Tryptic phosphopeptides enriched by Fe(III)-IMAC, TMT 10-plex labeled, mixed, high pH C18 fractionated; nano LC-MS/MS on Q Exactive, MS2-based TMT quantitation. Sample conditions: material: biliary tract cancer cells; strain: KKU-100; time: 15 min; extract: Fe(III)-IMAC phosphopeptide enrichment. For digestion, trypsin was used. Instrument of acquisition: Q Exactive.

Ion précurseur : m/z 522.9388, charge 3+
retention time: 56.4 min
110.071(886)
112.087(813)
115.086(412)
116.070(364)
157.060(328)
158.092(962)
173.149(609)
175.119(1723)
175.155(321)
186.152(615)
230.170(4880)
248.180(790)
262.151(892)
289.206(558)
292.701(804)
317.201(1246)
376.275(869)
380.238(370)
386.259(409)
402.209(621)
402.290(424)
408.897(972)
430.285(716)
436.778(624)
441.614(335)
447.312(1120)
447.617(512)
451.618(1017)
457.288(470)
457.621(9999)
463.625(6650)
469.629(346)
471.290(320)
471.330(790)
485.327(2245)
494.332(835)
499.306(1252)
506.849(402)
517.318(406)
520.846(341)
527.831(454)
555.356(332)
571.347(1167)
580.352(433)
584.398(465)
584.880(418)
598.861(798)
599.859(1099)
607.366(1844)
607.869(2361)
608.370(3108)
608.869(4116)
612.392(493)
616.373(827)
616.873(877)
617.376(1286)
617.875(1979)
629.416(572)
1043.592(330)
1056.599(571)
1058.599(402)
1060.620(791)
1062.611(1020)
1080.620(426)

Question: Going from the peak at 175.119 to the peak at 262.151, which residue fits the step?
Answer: Here the gap is 87.032, a match for serine (S) with its residue mass of 87.032.

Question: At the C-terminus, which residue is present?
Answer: R = arginine.

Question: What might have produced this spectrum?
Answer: (tmt)-SLS(ph)LK(tmt)AS(ph)SR
Reliability: 90%
Runners-up: (tmt)-SLS(ph)LK(tmt)ASS(ph)R (confidence 10%)
The fragments leave the site open.

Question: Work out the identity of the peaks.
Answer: 112.087 [immonium R-NH3], 158.092 [y1-NH3+], 175.119 [y1+], 230.170 [intact tag], 262.151 [y2+], 289.206 [a1+], 317.201 [b1+], 380.238 [y5-H3PO4++], 402.209 [y4-H3PO4+], 402.290 [a2+], 430.285 [b2+], 436.778 [y6-H3PO4++], 485.327 [b5-H3PO4++], 499.306 [b3-H3PO4+], 520.846 [b6-H3PO4++], 612.392 [b4-H3PO4+]